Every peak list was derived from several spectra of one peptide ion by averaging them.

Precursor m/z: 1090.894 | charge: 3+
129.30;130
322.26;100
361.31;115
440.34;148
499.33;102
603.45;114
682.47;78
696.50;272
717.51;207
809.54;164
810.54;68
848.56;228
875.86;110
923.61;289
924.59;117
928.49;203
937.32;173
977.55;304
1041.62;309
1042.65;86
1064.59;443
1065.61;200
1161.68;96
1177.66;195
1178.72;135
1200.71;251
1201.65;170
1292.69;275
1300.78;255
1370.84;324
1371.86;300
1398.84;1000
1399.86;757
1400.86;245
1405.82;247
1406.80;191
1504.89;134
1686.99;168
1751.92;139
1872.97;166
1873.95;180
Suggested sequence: RPASSPLVDNYVVPGDVVLDLSEMNNQTIK
Confidence: 90%
Marked peaks: 1398.84 (b13), 1399.86 (b13 13C), 1064.59 (y9), 1370.84 (a13), 977.55 (y8), 923.61 (b9), 1292.69 (y11), 1200.71 (b11), 1405.82 (y12), 848.56 (y7), 717.51 (y6), 1065.61 (y9 13C), 1177.66 (y10), 1406.80 (y12 13C), 1873.95 (y17 13C), 937.32 (y17^2), 1201.65 (b11 13C), 1872.97 (y17), 1178.72 (y10 13C), 1504.89 (y13), 129.30 (a1 or y1-H2O), 924.59 (b9 13C), 361.31 (y3), 603.45 (y5), 499.33 (b5)

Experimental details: The sample was prepared from Zea mays. The technique used to fragment the peptides was HCD. Fragments were measured at unit resolution, so match them within 0.5 m/z.